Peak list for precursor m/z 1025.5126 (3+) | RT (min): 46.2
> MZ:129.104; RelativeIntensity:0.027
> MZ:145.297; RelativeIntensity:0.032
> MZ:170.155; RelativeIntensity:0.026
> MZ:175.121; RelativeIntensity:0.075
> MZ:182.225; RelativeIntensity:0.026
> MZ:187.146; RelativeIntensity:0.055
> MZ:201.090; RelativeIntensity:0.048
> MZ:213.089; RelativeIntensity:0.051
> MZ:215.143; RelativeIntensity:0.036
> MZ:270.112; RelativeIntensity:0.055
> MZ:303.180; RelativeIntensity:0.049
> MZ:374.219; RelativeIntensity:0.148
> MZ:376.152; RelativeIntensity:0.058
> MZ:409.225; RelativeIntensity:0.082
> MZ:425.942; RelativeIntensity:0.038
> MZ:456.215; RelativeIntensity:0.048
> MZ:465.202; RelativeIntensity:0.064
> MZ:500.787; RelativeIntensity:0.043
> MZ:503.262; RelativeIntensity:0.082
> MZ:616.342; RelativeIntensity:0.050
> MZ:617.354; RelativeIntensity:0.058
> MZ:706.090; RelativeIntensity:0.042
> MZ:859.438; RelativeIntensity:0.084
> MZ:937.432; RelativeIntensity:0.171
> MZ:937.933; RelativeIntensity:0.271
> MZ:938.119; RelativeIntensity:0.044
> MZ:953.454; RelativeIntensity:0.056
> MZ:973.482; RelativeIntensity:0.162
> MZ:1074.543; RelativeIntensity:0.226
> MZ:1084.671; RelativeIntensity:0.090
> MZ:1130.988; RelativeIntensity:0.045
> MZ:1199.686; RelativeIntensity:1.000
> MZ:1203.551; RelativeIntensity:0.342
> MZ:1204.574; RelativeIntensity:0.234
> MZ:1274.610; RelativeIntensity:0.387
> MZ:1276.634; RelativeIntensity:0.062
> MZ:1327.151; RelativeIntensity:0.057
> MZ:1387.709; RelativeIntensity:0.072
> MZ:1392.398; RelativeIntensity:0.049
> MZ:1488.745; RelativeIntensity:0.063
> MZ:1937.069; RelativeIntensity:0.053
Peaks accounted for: y11 at 1274.61 | y9 at 1074.54 | y8 at 973.48 | y3 at 374.22 | y7 at 859.44 | y4 at 503.26 | y1 at 175.12 | y12 at 1387.71 | y13 at 1488.75 | y5 at 616.34 | y2 at 303.18 | b2 at 201.09
Plausible peptides: {"AEMKAATELREATALTIAETNNELEAQR": "90%"}
Modified residues: none; Calculated monoisotopic mass: 3073.5350 Da; Error: -6.2 ppm; Protein: Tektin-2 (TEKT2, Q9UIF3); Organism: Homo sapiens; Measured neutral mass: 3073.516 Da

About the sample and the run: Species sampled: Homo sapiens. Fragmentation type: HCD.